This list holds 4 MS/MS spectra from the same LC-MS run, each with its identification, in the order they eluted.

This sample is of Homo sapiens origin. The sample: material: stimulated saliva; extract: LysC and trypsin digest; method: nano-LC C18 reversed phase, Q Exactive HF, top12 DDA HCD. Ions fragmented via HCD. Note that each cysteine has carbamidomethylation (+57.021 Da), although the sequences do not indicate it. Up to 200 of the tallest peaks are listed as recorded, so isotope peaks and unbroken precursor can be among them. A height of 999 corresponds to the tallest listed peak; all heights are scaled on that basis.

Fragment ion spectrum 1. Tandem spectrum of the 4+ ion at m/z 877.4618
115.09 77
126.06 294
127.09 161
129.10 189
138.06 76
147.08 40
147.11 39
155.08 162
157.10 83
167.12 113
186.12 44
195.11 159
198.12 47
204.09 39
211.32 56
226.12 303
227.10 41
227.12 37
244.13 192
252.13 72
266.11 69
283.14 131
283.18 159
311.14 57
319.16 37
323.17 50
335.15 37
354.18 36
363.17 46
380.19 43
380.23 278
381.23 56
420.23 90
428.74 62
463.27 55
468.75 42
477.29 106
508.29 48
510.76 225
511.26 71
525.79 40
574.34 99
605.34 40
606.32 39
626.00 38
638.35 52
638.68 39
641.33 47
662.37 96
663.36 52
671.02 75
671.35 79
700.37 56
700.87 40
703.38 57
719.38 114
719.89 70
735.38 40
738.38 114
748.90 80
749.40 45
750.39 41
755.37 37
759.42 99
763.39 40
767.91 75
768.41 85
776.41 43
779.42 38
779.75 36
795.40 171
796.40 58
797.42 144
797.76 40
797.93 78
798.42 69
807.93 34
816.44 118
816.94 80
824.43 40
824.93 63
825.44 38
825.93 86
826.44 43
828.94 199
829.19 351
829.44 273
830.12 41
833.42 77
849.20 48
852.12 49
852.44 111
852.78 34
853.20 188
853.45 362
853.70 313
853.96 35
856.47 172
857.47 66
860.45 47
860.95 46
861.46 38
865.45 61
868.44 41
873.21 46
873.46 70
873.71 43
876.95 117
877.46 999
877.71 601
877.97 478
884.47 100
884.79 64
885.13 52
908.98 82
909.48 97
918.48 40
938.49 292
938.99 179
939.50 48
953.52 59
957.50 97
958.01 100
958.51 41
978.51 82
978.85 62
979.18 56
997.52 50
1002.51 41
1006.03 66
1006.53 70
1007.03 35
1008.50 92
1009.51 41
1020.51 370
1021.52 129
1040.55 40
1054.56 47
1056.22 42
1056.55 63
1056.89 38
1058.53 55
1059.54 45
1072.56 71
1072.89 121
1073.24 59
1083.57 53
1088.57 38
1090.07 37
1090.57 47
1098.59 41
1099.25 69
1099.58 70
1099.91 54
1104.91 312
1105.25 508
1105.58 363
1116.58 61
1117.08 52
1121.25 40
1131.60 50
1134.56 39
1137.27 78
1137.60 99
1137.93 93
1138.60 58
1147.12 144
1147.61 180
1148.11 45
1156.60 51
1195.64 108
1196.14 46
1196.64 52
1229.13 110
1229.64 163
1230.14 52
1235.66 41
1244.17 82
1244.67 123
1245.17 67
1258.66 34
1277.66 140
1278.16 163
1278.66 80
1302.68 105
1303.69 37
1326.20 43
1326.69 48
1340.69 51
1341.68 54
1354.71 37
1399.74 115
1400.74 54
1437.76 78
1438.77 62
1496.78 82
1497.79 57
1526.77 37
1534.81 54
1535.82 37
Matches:
* PPPPGKPQGPPPQGGNKPQGPPPPGKPQGPPPQGDK, probability 99%
Theoretical neutral mass: 3505.8219 Da
Explained intensity: 62%
Residues whose order the peaks leave open: P4-K6, P7-Q8, P12-Q13, G14-K17, P18-Q19, P24-K26, P27-Q28, P31-Q33, G34-D35
Peaks accounted for:
127.09  internal-PG-CO
129.10  y1-H2O+
147.11  y1+
155.08  internal-PG
167.12  a2+
186.12  internal-GK
195.11  b2+
198.12  internal-PQ-CO
226.12  internal-PQ
227.12  internal-PQ M+1
244.13  y2-H2O+
252.13  internal-PPG
283.14  internal-PQG
283.18  internal-PGK
319.16  y3+
323.17  internal-PPQ
380.19  internal-PQGP
380.23  internal-PPGK
381.23  internal-PPGK M+1
420.23  b9-NH3++
428.74  b9++
468.75  b10-NH3++
508.29  internal-PGKPQ
510.76  y10++
511.26  y10++ M+1
525.79  b11++
574.34  b6+
605.34  internal-PPGKPQ
626.00  y19+++
638.35  b13++
641.33  y6+
671.02  b21+++
671.35  b21+++ M+1
700.37  y14++
700.87  y14++ M+1
703.38  b22+++
738.38  y7+
748.90  y15++
749.40  y15++ M+1
795.40  y8+
796.40  y8+ M+1
797.42  y16++
797.93  y16++ M+1
798.42  y16++ M+2
807.93  b17-NH3++
816.44  b17++
816.94  b17++ M+1
825.93  y17++
826.44  y17++ M+1
828.94  y34++++
829.19  y34++++ M+1
829.44  y34++++ M+2
852.12  y26+++
853.20  y35++++
853.45  y35++++ M+1
853.70  y35++++ M+2
853.96  y35++++ M+3
856.47  b9+
857.47  b9+ M+1
873.21  parent-NH3++++
873.46  parent-NH3++++ M+1
873.71  parent-NH3++++ M+2
884.47  y27+++
938.49  y19++
938.99  y19++ M+1
939.50  y19++ M+2
953.52  b10+
957.50  b20++
958.01  b20++ M+1
958.51  b20++ M+2
978.51  y30+++
978.85  y30+++ M+1
979.18  y30+++ M+2
997.52  b21-NH3++
1002.51  y10-H2O+
1006.03  b21++
1006.53  b21++ M+1
1007.03  b21++ M+2
1020.51  y10+
1021.52  y10+ M+1
1054.56  b22++
1072.56  y33+++
1072.89  y33+++ M+1
1073.24  y33+++ M+2
1104.91  y34+++
1105.25  y34+++ M+1
1105.58  y34+++ M+2
1116.58  y23++
1117.08  y23++ M+1
1137.27  y35+++
1137.60  y35+++ M+1
1137.93  y35+++ M+2
1229.13  y25++
1229.64  y25++ M+1
1230.14  y25++ M+2
1235.66  b26-NH3++
1244.17  b26++
1244.67  b26++ M+1
1245.17  b26++ M+2
1258.66  b13-NH3+
1277.66  y26++
1278.16  y26++ M+1
1278.66  y26++ M+2
1302.68  y13+
1303.69  y13+ M+1
1326.20  y27++
1326.69  y27++ M+1
1354.71  y28++
1399.74  y14+
1400.74  y14+ M+1
1496.78  y15+
1497.79  y15+ M+1

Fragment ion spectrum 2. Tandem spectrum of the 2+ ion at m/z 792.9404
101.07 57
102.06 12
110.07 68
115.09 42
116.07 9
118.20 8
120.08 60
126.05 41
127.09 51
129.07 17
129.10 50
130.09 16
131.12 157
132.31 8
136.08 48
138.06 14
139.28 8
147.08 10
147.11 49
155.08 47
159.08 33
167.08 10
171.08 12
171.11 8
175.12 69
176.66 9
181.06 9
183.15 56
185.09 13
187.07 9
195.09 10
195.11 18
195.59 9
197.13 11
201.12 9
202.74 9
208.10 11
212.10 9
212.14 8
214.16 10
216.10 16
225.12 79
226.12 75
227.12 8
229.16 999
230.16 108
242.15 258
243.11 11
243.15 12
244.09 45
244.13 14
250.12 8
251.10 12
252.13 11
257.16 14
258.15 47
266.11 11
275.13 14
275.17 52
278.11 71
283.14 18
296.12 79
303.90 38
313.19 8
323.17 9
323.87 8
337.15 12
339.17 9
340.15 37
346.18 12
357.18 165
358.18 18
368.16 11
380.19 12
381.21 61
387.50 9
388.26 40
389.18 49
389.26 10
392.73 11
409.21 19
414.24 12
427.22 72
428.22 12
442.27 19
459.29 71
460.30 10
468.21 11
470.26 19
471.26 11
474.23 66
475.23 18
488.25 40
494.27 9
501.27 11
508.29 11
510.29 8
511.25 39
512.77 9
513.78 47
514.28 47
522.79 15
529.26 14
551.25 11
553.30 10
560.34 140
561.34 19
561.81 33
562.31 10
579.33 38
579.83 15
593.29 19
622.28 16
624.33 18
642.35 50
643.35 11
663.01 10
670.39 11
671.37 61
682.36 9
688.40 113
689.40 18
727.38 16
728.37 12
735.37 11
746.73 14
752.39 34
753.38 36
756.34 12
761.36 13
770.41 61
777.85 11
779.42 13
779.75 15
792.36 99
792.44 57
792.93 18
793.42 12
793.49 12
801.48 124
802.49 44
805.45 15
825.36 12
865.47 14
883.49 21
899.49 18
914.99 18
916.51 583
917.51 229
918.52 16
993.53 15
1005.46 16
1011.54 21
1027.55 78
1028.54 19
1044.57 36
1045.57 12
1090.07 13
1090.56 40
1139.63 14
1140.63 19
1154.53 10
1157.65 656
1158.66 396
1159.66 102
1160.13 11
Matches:
* (carb)-ANAKLQDLQTALQK, probability 95%
Theoretical neutral mass: 1583.8631 Da
Explained intensity: 45%
Residues whose order the peaks leave open: A1-K4
Peaks accounted for:
101.07  imm. Q
129.10  y1-H2O+
130.09  y1-NH3+
147.11  y1+
257.16  y2-H2O+
258.15  y2-NH3+
275.17  y2+
313.19  internal-ALQ
357.18  internal-LQD
358.18  internal-LQD M+1
388.26  y3+
389.26  y3+ M+1
392.73  y7-NH3++
414.24  internal-LQTA
442.27  y4-NH3+
459.29  y4+
460.30  y4+ M+1
470.26  internal-LQDL
471.26  internal-LQDL M+1
513.78  y9-H2O++
514.28  y9-H2O++ M+1
522.79  y9++
560.34  y5+
561.34  y5+ M+1
579.33  y10++
579.83  y10++ M+1
670.39  y6-H2O+
671.37  y6-NH3+
688.40  y6+
689.40  y6+ M+1
801.48  y7+
802.49  y7+ M+1
899.49  y8-NH3+
916.51  y8+
917.51  y8+ M+1
918.52  y8+ M+2
1027.55  y9-NH3+
1044.57  y9+
1045.57  y9+ M+1
1139.63  y10-H2O+
1140.63  y10-NH3+
1157.65  y10+
1158.66  y10+ M+1
1159.66  y10+ M+2

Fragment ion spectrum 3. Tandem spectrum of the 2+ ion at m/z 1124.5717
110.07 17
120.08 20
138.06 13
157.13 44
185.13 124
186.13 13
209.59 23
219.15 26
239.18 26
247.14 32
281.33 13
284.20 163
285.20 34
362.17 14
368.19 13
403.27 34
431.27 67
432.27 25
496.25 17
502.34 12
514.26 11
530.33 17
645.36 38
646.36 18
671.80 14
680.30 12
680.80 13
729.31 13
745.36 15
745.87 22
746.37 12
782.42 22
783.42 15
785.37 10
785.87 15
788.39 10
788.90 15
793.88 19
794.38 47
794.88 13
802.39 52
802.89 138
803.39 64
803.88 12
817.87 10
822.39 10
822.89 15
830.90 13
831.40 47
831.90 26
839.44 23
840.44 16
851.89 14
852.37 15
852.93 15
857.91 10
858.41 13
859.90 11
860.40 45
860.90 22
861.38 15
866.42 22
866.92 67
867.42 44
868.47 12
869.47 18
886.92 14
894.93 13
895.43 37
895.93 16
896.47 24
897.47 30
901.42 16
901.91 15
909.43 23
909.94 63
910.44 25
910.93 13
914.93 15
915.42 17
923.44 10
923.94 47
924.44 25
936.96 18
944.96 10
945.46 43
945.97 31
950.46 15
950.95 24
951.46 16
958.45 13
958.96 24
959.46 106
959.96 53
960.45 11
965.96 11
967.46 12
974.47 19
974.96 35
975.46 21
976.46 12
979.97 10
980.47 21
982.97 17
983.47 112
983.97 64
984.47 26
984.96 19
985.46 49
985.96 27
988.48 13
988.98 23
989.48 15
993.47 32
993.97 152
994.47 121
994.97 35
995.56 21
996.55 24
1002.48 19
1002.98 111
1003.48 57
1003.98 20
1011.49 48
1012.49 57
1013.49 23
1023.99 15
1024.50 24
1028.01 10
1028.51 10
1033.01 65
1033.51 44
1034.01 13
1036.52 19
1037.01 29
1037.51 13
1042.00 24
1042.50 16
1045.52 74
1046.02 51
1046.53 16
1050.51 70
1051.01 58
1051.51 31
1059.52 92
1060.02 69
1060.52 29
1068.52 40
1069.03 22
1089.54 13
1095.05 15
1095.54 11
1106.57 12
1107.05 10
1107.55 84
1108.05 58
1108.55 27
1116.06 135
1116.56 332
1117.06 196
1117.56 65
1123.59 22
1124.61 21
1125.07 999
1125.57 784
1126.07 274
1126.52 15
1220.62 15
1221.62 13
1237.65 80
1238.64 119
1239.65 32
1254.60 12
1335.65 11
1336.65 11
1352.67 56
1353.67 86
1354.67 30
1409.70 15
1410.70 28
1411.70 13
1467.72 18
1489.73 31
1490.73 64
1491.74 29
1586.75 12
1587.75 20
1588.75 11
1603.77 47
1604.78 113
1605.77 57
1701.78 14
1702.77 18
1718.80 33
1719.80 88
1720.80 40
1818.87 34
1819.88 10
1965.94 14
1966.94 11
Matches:
* ALVFVDNHDNQRGHGAGGASIL, probability 99%
Theoretical neutral mass: 2247.1145 Da
Explained intensity: 35%
Residues whose order the peaks leave open: A1-L2, N10-R12
Peaks accounted for:
110.07  imm. H
120.08  imm. F
157.13  a2+
185.13  b2+
186.13  b2+ M+1
284.20  b3+
285.20  b3+ M+1
362.17  internal-FVD
403.27  a4+
431.27  b4+
432.27  b4+ M+1
502.34  a5+
530.33  b5+
645.36  b6+
646.36  b6+ M+1
745.36  y15++
745.87  y15++ M+1
746.37  y15++ M+2
782.42  y9+
783.42  y9+ M+1
793.88  b14-NH3++
802.39  b14++
822.39  b15-NH3++
822.89  b15-NH3++ M+1
830.90  b15++
839.44  y10+
840.44  y10+ M+1
857.91  b16-NH3++
858.41  b16-NH3++ M+1
859.90  y17++
866.42  b16++
868.47  a8+
894.93  b17++
896.47  b8+
909.43  y18++
914.93  b18-NH3++
923.44  b18++
958.96  b19++
982.97  y19++
993.47  b9-H2O+
993.97  b20-NH3++
994.47  b20-NH3++ M+1
994.97  b20-NH3++ M+2
1002.48  b20++
1011.49  b9+
1012.49  b9+ M+1
1013.49  b9+ M+2
1023.99  y20-NH3++
1024.50  y20-NH3++ M+1
1050.51  b21-NH3++
1051.01  b21-NH3++ M+1
1051.51  b21-NH3++ M+2
1106.57  y12-NH3+
1116.06  parent-NH3++
1116.56  parent-NH3++ M+1
1117.06  parent-NH3++ M+2
1117.56  parent-NH3++ M+3
1220.62  y13-NH3+
1221.62  y13-NH3+ M+1
1237.65  y13+
1238.64  y13+ M+1
1239.65  y13+ M+2
1335.65  y14-NH3+
1336.65  y14-NH3+ M+1
1352.67  y14+
1353.67  y14+ M+1
1354.67  y14+ M+2
1409.70  b12+
1489.73  y15+
1586.75  b14-NH3+
1587.75  b14-NH3+ M+1
1588.75  b14-NH3+ M+2
1603.77  b14+
1701.78  y17-NH3+
1702.77  y17-NH3+ M+1
1718.80  y17+

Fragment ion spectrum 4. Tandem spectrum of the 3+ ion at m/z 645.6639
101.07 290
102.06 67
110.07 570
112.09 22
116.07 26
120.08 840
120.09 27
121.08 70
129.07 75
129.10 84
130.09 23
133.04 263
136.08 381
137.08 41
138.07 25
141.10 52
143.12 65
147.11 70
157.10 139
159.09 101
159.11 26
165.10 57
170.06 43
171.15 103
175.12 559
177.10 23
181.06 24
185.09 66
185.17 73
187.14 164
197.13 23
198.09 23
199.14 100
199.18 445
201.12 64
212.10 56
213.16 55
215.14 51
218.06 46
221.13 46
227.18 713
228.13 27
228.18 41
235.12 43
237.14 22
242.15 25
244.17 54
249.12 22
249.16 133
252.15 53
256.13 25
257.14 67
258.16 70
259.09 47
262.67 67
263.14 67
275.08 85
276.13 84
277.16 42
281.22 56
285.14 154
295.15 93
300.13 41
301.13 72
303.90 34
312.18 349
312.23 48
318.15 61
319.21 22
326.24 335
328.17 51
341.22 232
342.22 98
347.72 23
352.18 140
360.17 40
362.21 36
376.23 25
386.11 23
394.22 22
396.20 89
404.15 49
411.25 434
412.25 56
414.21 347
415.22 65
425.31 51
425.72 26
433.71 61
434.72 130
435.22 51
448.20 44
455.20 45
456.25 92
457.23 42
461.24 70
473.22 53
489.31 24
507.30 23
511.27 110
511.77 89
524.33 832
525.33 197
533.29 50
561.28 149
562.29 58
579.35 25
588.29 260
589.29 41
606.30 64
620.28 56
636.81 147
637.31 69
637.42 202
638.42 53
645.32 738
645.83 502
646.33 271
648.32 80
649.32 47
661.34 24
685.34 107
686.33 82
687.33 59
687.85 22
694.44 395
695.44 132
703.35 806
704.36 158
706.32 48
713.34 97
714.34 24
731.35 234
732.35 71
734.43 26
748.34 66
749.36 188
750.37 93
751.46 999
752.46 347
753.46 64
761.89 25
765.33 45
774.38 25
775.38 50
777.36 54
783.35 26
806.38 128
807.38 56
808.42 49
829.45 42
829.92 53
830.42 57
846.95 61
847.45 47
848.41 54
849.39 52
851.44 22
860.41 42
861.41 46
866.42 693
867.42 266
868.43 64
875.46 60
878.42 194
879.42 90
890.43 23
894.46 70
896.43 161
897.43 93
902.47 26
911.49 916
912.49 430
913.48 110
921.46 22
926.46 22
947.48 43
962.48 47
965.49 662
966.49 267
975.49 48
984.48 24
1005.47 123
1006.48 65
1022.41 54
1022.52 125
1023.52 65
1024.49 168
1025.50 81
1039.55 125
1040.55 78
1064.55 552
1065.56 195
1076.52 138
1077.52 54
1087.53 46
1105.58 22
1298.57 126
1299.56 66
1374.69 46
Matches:
* LYHFSTFQCGGILVHR, probability 99%
Theoretical neutral mass: 1933.9621 Da
Explained intensity: 57%
Residues whose order the peaks leave open: L1-Y2
Peaks accounted for:
101.07  imm. Q
110.07  imm. H
112.09  imm. R-NH3
120.08  imm. F
121.08  imm. F M+1
133.04  imm. C(cam)
136.08  imm. Y
137.08  imm. Y M+1
175.12  y1+
185.17  internal-LV-CO
199.18  internal-IL-CO
213.16  internal-LV
218.06  internal-CG
221.13  internal-TF-CO
227.18  internal-IL
228.13  internal-GGI
228.18  internal-IL M+1
237.14  internal-VH
249.12  internal-TF
249.16  a2+
257.14  internal-HF-CO
262.67  y4++
275.08  internal-CGG
276.13  internal-FQ
277.16  b2+
285.14  internal-HF
295.15  y2-NH3+
301.13  internal-YH
312.18  y2+
319.21  y5++
326.24  internal-ILV
341.22  internal-GGIL
342.22  internal-GGIL M+1
347.72  y6++
394.22  y3-NH3+
396.20  b3-H2O+
411.25  y3+
412.25  y3+ M+1
414.21  b3+
415.22  b3+ M+1
448.20  internal-YHF
456.25  y8++
473.22  internal-HFST
507.30  y4-NH3+
524.33  y4+
525.33  y4+ M+1
533.29  a4+
561.28  b4+
562.29  b4+ M+1
637.42  y5+
638.42  y5+ M+1
648.32  b5+
649.32  b5+ M+1
687.85  y12++
694.44  y6+
695.44  y6+ M+1
706.32  b12++
731.35  b6-H2O+
732.35  b6-H2O+ M+1
734.43  y7-NH3+
749.36  b6+
750.37  b6+ M+1
751.46  y7+
752.46  y7+ M+1
753.46  y7+ M+2
829.92  y14++
830.42  y14++ M+1
868.43  a7+
878.42  b7-H2O+
879.42  b7-H2O+ M+1
894.46  y8-NH3+
896.43  b7+
897.43  b7+ M+1
911.49  y8+
912.49  y8+ M+1
1022.52  y9-NH3+
1023.52  y9-NH3+ M+1
1024.49  b8+
1025.50  b8+ M+1
1039.55  y9+
1040.55  y9+ M+1
1298.57  b11+
1299.56  b11+ M+1
1374.69  y12+